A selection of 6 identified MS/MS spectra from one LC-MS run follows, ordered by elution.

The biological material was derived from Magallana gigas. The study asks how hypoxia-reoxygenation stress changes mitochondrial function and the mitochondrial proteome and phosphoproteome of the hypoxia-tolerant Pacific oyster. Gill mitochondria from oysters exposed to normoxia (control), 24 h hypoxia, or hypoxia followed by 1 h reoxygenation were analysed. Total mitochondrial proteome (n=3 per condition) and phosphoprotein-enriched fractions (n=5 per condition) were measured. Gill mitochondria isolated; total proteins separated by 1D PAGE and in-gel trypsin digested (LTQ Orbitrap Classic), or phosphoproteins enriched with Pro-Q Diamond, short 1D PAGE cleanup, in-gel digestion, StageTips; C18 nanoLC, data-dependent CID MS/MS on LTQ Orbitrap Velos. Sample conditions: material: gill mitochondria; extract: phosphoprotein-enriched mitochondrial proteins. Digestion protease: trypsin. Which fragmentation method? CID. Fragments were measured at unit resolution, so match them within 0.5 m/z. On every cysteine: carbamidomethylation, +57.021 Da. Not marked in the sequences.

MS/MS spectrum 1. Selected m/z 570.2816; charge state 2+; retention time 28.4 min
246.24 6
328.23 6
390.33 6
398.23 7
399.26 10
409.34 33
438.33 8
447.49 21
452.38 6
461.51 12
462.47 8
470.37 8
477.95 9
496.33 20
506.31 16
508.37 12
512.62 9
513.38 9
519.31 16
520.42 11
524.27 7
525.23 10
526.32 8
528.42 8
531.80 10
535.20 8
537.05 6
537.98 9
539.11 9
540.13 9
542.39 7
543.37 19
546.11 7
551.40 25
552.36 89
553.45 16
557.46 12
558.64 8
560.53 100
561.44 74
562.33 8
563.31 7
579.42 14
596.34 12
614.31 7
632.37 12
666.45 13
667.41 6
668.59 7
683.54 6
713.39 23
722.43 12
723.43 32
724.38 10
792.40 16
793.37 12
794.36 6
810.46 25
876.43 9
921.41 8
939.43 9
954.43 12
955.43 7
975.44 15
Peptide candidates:
* EAESGSAVYVK	99%
Formula: C49H78N12O19
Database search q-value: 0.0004
Order not shown by the fragments: E1-A2, V10-K11
Peaks accounted for: 246.24 [y2], 409.34 [y3], 508.37 [y4], 579.42 [y5], 666.45 [y6], 723.43 [y7], 810.46 [y8], 939.43 [y9], 470.37 [y9 2+], 632.37 [b7], 399.26 [b4-H2O], 614.31 [b7-H2O], 713.39 [b8-H2O], 876.43 [b9-H2O], 975.44 [b10-H2O], 667.41 [y6 isotope], 724.38 [y7 isotope]

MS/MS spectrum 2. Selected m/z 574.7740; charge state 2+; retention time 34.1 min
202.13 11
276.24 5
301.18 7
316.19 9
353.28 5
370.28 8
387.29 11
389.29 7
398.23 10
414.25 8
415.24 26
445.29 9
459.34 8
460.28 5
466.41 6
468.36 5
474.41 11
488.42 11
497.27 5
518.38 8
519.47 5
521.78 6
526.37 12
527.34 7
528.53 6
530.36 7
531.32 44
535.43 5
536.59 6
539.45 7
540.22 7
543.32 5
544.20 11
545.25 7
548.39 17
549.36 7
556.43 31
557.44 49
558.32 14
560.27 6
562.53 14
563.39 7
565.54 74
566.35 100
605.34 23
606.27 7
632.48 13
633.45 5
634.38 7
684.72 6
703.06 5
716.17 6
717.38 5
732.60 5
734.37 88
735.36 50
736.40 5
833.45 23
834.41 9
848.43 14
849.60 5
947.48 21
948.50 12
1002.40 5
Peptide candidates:
* SNNVESEIEK	99%
Formula: C46H77N13O21
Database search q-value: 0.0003
Order not shown by the fragments: none
Peaks accounted for: 276.24 [y2], 389.29 [y3], 518.38 [y4], 605.34 [y5], 734.37 [y6], 833.45 [y7], 947.48 [y8], 474.41 [y8 2+], 531.32 [y9 2+], 202.13 [b2], 316.19 [b3], 415.24 [b4], 544.20 [b5], 1002.40 [b9], 398.23 [b4-NH3], 387.29 [a4], 565.54 [parent-H2O 2+], 606.27 [y5 isotope], 735.36 [y6 isotope], 834.41 [y7 isotope], 948.50 [y8 isotope]

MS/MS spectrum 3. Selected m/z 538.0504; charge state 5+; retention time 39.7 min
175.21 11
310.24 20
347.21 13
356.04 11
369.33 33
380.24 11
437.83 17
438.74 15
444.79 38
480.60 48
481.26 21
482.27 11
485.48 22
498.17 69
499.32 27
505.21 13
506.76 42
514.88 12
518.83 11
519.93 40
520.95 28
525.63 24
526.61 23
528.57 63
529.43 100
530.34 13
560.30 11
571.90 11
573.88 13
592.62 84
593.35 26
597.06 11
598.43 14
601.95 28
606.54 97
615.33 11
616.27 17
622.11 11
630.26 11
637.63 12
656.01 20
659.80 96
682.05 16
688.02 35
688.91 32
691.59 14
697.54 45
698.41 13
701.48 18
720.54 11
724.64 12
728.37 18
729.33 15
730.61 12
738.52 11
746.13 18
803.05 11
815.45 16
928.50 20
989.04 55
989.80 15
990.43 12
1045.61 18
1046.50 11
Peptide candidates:
* TYHKNDEEETEVEKEDIVEGHR	99%
Formula: C112H172N32O45
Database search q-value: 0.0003
Order not shown by the fragments: T1-D6, K14-D16, G20-H21
Peaks accounted for: 175.21 [y1], 369.33 [y3], 498.17 [y4], 606.54 [y10 2+], 656.01 [y11 2+], 437.83 [y11 3+], 720.54 [y12 2+], 480.60 [y12 3+], 380.24 [b6 2+], 444.79 [b7 2+], 573.88 [b9 2+], 738.52 [b12 2+], 803.05 [b13 2+], 989.04 [b16 2+], 659.80 [b16 3+], 1045.61 [b17 2+], 697.54 [b17 3+], 730.61 [b18 3+], 499.32 [y4 isotope]

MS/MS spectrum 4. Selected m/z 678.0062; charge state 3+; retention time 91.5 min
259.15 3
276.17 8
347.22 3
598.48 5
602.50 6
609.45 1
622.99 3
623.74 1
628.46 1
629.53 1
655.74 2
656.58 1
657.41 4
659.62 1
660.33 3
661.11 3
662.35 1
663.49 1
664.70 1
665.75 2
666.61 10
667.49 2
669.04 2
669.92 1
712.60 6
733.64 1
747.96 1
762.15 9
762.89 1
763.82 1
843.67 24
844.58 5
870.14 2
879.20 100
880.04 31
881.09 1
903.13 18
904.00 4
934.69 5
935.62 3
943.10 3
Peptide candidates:
* FQAYVLDTFQNKTEEAK	99%
Formula: C92H138N22O30
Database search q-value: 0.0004
Order not shown by the fragments: A3-Y4, L6-K17
Peaks accounted for: 712.60 [y12 2+], 762.15 [y13 2+], 879.20 [y15 2+], 943.10 [y16 2+], 276.17 [b2], 259.15 [b2-NH3], 843.67 [y14 2+ or b14 2+]

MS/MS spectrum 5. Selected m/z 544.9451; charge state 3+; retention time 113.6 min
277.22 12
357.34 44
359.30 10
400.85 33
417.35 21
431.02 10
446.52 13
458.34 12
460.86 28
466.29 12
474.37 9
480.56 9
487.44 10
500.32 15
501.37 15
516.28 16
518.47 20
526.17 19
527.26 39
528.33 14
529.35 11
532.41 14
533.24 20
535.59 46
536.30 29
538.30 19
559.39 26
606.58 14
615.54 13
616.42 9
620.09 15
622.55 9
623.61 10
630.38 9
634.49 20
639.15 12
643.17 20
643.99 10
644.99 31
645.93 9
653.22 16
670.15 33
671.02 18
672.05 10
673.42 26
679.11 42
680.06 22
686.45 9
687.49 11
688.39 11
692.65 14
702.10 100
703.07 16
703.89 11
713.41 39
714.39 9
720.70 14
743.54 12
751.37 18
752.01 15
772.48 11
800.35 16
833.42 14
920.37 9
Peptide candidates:
* LYAPAWMSPEALQR	99%
Formula: C75H113N19O20S
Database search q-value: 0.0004
Order not shown by the fragments: L1-Y2, A3-A5, P9-E10, A11-R14
Peaks accounted for: 487.44 [y4], 713.41 [y6], 357.34 [y6 2+], 800.35 [y7], 400.85 [y7 2+], 466.29 [y8 2+], 559.39 [y9 2+], 679.11 [y12 2+], 277.22 [b2], 516.28 [b5], 833.42 [b7], 920.37 [b8], 460.86 [b8 2+], 714.39 [y6 isotope]

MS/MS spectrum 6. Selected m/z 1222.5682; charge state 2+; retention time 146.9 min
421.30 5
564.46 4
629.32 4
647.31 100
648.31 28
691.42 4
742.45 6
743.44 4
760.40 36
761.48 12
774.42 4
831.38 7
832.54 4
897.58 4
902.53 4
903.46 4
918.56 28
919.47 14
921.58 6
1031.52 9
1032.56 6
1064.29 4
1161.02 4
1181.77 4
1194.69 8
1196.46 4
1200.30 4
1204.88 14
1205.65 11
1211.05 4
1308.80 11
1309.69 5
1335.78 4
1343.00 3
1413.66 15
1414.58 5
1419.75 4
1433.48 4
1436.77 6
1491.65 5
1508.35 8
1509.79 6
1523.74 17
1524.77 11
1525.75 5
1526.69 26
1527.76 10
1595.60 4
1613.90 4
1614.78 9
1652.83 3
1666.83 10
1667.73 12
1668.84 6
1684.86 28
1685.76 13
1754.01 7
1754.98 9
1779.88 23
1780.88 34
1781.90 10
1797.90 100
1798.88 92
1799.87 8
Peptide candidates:
* DIAEYVTESQNYLSALPENCK	99%
Formula: C105H162N26O39S
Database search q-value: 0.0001
Order not shown by the fragments: D1-V6, P17-E18, N19-K21
Peaks accounted for: 421.30 [y3], 647.31 [y5], 760.40 [y6], 831.38 [y7], 918.56 [y8], 1031.52 [y9], 1194.69 [y10], 1308.80 [y11], 1436.77 [y12], 1523.74 [y13], 1652.83 [y14], 691.42 [b6], 921.58 [b8], 1413.66 [b12], 1526.69 [b13], 1613.90 [b14], 1684.86 [b15], 1797.90 [b16], 629.32 [y5-H2O], 742.45 [y6-H2O], 1419.75 [y12-NH3], 774.42 [b7-H2O], 1509.79 [b13-NH3], 1666.83 [b15-H2O], 1667.73 [b15-NH3], 1779.88 [b16-H2O], 1780.88 [b16-NH3], 648.31 [y5 isotope], 761.48 [y6 isotope], 832.54 [y7 isotope], 919.47 [y8 isotope], 1032.56 [y9 isotope], 1309.69 [y11 isotope], 1414.58 [b12 isotope], 1524.77 [y13 isotope], 1527.76 [b13 isotope], 1668.84 [b15-NH3 isotope], 1685.76 [b15 isotope], 1781.90 [b16-NH3 isotope], 1798.88 [b16 isotope]